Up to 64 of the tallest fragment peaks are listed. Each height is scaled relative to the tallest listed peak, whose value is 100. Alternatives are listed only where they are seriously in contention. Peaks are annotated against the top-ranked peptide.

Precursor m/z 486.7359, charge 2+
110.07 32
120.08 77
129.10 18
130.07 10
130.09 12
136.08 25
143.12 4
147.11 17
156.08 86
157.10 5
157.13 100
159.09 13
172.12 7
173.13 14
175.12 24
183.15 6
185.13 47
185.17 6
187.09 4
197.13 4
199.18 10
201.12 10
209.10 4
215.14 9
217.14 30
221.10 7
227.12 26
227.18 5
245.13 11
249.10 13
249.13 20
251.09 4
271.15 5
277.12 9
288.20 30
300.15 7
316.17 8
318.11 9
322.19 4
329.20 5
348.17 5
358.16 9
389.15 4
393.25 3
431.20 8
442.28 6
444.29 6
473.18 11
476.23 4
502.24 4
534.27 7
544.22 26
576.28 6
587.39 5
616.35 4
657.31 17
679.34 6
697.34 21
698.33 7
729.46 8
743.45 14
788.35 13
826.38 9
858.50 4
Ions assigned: y1 +H at 156.08; y2 +A at 227.12; y3 +M at 358.16; y4 +D at 473.18; y5 +A at 544.22; y6 +L at 657.31; y7 +M at 788.35; b2 +AI at 185.13; b3 +M at 316.17; y2-H2O at 209.10; a2 at 157.13; internal ADM at 318.11; internal ADMA at 389.15; internal MLAD at 431.20; immonium H at 110.07
Putative IDs: {"AIMLADMAH": "near certain, 99%"}
Modifications: none; Elemental formula: C41H69N11O12S2; Monoisotopic mass: 971.4569 Da; Explained intensity: 42%; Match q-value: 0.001; Peptide ends: one end was not made by the enzyme; Stretches of unproven order: A1-I2

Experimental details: Protein digestion was performed with trypsin. Fragmentation by HCD.